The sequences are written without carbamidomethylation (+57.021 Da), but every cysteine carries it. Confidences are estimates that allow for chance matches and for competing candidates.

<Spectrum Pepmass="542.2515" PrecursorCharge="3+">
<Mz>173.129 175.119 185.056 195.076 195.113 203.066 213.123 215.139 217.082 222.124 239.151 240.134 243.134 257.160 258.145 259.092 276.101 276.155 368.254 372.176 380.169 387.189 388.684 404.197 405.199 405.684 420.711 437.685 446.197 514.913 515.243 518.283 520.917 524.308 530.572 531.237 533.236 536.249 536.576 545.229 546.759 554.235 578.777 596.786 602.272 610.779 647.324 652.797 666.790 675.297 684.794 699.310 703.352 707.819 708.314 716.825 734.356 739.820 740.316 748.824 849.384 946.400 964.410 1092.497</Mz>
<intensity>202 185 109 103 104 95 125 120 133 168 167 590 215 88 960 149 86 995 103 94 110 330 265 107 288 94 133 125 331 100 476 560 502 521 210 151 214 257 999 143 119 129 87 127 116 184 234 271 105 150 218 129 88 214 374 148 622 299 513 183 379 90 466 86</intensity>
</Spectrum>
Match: KQM[Oxidation]EKDN[Deamidated]SELEEK (confident)
PTMs: oxidation on M3 and deamidation on N7; Elemental formula: C65H109N17O29S; Calculated mass: 1623.7298 Da; Mass error: +1.8 ppm; Backbone bonds with an ion: 12 of 12; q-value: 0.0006; Order taken from the database: none
Assigned peaks: internal N[Deamidated]S-18 185.06; internal N[Deamidated]S 203.07; internal EL-28 215.14; internal SE 217.08; b2-18 239.15; b2-17 240.13; internal EL 243.13; b2 257.16; y2-18 258.15; internal EE 259.09; internal QM[Oxidation] 276.10; y2 276.16; internal ELE 372.18; b6-17(2+) 380.17; y3-18 387.19; b6(2+) 388.68; b3 404.20; y3 405.20; b7-17(2+) 437.69; b7(2+) 446.20; y4 518.28; parent-64(3+) 520.92; b4 533.24; parent-18(3+) 536.25; parent-17(3+) 536.58; b9-18(2+) 545.23; y9(2+) 546.76; b9(2+) 554.24; b10(2+) 610.78; y5 647.32; y11-64(2+) 652.80; b11-17(2+) 666.79; b11(2+) 675.30; y11(2+) 684.79; y12-64(2+) 716.83; y6 734.36; b12(2+) 739.82; y12-17(2+) 740.32; y12(2+) 748.82; y7 849.38; y8-18 946.40; y8 964.41; y9 1092.50

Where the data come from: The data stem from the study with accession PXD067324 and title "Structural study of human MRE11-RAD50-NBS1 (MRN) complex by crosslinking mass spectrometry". The sample originates from Homo sapiens. MRN (Expi293F) with 80 bp dsDNA, ATP and ATM crosslinked with BS3, SDS-PAGE, in-gel trypsin digestion, C18 StageTips; EASY-nLC 1200 55 cm C18 column, Orbitrap Exploris 480 DDA top10, stepped HCD; xiSEARCH crosslink search. Digested with trypsin. MS used: Orbitrap Exploris 480. Note that fragments of known charge are reported as if singly charged.